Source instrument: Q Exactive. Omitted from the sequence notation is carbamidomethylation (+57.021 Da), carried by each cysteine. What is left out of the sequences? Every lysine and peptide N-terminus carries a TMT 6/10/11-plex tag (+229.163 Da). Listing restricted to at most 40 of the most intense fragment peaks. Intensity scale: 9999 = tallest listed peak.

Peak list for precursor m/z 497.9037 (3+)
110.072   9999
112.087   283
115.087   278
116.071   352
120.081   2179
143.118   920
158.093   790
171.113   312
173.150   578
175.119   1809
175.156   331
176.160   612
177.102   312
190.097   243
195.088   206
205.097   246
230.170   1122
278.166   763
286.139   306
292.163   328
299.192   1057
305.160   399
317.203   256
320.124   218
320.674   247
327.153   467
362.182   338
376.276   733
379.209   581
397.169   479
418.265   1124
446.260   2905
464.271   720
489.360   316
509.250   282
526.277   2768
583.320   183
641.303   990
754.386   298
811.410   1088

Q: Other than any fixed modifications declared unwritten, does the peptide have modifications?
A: Yes. To report: phosphorylation on S1.

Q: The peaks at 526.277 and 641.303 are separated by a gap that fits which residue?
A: Peak-to-peak difference 115.026; matches aspartate (D), residue mass 115.027.

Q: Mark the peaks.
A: 110.07 -> H immonium, 446.26 -> b2-H3PO4, 526.28 -> y4, 120.08 -> F immonium, 175.12 -> y1, 230.17 -> tag ion, 811.41 -> y7, 641.30 -> y5, 143.12 -> internal GL-CO, 158.09 -> y1-NH3, 379.21 -> y3, 397.17 -> b1, 305.16 -> y2-NH3, 362.18 -> y3-NH3, 292.16 -> b3-H3PO4++, 177.10 -> internal FG-CO, 171.11 -> internal GL, 286.14 -> internal GLD, 754.39 -> y6, 112.09 -> R-NH3 immonium, 509.25 -> y4-NH3, 320.67 -> b4-H3PO4++, 205.10 -> internal FG, 320.12 -> internal DFG, 195.09 -> internal HG, 583.32 -> b3-H3PO4

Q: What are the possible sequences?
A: S(ph)FHGLDFGFR
Confidence in the match: secure, 99%